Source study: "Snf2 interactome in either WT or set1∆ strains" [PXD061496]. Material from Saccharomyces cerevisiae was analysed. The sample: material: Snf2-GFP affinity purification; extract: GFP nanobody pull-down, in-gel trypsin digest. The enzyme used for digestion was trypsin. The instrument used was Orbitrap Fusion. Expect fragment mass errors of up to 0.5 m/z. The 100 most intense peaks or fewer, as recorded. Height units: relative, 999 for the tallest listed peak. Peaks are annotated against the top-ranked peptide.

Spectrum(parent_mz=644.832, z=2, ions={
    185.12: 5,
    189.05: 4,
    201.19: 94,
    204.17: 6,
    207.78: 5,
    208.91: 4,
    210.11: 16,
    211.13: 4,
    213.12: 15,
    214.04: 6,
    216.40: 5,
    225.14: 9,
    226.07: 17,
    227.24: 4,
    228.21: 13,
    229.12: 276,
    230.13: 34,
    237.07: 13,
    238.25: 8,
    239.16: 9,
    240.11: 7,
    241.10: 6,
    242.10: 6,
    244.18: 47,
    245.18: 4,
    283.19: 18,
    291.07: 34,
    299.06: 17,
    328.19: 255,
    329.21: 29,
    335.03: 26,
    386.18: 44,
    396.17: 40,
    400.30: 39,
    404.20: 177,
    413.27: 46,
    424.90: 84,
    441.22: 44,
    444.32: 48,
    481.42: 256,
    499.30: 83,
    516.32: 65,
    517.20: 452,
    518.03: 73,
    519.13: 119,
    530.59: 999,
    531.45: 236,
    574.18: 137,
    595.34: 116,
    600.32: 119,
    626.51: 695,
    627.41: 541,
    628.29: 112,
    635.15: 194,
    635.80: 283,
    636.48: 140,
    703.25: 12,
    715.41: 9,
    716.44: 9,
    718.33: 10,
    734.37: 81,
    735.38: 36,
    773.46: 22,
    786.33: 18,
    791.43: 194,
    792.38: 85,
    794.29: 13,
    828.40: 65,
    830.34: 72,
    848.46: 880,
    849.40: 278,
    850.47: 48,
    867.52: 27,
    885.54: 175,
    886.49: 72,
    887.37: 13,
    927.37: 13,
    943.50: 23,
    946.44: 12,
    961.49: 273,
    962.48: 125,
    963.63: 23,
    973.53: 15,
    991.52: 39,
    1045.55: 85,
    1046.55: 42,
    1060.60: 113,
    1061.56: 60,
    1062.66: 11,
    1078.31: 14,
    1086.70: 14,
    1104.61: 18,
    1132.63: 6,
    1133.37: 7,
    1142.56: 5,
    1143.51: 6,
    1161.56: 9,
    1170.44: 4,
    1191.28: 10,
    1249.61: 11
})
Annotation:
244.18: y2+
404.20: y3+
519.13: y4+
734.37: y6+
791.43: y7+
396.17: y7++
848.46: y8+
424.90: y8++
961.49: y9+
481.42: y9++
1060.60: y10+
530.59: y10++
595.34: y11++
229.12: b2+
328.19: b3+
441.22: b4+
885.54: b9+
1045.55: b10+
386.18: y3-H2O+
773.46: y7-H2O+
830.34: y8-H2O+
943.50: y9-H2O+
867.52: b9-H2O+
201.19: a2+
413.27: a4+
635.80: p-H2O++
735.38: y6+ isotope
792.38: y7+ isotope
849.40: y8+ isotope
886.49: b9+ isotope
962.48: y9+ isotope
1046.55: b10+ isotope
1061.56: y10+ isotope
Possible peptides:
1. VEVIGGSKDC[Carbamidomethyl]PK | 99%
Modified residues: carbamidomethylation on C10
Elemental formula: C54H93N15O19S
Theoretical neutral mass: 1287.6493 Da
Intensity explained: 60%
Cleavages seen: 9 of 11
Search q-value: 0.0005
Measured neutral mass: 1287.649 Da
Order not shown by the fragments: S7-K8, P11-K12